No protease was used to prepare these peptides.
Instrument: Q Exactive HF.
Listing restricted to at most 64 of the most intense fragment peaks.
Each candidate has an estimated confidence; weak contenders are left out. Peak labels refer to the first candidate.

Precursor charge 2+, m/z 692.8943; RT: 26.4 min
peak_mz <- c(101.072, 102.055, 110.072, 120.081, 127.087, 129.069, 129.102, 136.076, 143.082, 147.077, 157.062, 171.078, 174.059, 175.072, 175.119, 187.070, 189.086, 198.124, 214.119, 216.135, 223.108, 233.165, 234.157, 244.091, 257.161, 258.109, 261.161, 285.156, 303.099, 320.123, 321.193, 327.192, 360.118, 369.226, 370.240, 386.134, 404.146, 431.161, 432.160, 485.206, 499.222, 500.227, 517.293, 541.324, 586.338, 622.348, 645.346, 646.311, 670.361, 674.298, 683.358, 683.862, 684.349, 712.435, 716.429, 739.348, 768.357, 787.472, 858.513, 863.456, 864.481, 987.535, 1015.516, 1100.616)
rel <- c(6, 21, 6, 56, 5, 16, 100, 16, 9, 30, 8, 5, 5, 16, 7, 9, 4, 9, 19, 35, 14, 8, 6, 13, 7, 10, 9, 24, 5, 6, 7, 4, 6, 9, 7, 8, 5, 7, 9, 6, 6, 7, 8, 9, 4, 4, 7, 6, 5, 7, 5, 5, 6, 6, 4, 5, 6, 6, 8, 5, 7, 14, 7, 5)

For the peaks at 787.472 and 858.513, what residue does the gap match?
The interval measures 71.041 and matches alanine (A), residue mass 71.037.

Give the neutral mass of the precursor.
Neutral mass = 2 × (m/z − 1.00728) = 1383.774 Da.

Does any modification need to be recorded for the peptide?
The answer is no.

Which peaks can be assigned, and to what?
147.077 (y1), 517.293 (y4), 716.429 (y6), 787.472 (y7), 858.513 (y8), 987.535 (y9), 1100.616 (y10), 586.338 (y11 2+), 143.082 (b2), 214.119 (b3), 285.156 (b4), 258.109 (y2-H2O), 257.161 (a4), 101.072 (Imm-Q), 102.055 (Imm-E)

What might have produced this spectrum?
AAAAIEAAAKKLEQ (0.99)